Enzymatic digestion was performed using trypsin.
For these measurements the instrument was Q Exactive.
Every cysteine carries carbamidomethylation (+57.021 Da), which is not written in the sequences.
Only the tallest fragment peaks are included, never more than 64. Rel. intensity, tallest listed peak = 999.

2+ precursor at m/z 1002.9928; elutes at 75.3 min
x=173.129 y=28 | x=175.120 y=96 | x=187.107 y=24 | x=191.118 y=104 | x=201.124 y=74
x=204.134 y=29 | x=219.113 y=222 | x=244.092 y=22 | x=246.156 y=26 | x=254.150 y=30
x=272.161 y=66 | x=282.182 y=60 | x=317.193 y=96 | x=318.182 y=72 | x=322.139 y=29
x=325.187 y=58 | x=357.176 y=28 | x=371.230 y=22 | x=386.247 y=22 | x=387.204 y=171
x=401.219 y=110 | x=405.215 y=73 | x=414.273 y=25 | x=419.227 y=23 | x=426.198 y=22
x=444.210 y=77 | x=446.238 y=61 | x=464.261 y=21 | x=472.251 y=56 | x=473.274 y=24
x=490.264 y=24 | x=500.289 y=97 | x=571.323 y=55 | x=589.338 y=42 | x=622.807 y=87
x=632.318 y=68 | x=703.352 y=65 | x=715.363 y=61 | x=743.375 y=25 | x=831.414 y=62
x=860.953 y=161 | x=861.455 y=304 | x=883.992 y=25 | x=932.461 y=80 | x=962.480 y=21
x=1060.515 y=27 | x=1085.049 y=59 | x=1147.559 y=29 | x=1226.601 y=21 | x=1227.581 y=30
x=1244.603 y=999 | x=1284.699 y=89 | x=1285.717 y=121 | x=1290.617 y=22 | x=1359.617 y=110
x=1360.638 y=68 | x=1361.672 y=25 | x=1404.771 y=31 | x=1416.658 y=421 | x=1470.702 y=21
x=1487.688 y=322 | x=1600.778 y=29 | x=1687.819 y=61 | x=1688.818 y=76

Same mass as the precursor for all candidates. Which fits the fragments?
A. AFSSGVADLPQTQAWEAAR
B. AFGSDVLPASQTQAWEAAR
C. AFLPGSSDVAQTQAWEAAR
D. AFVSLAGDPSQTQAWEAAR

Answer: D

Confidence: secure
Peak labels: 173.129 int SL-CO; 175.120 y1; 187.107 int VS; 191.118 a2; 201.124 int SL; 219.113 b2; 244.092 int AGD; 246.156 y2; 254.150 int SLA-H2O; 272.161 int SLA; 317.193 y3; 318.182 b3; 357.176 int LAGD; 371.230 int VSLA; 387.204 b4-H2O; 405.215 b4; 446.238 y4; 500.289 b5-H2O; 571.323 b6-H2O; 589.338 b6; 622.807 y11++; 632.318 y5; 703.352 y6; 743.375 b8-H2O; 831.414 y7; 932.461 y8; 1060.515 y9; 1147.559 y10; 1226.601 y11-H2O; 1227.581 y11-NH3; 1244.603 y11; 1359.617 y12; 1416.658 y13; 1487.688 y14; 1600.778 y15; 1687.819 y16; 1688.818 b16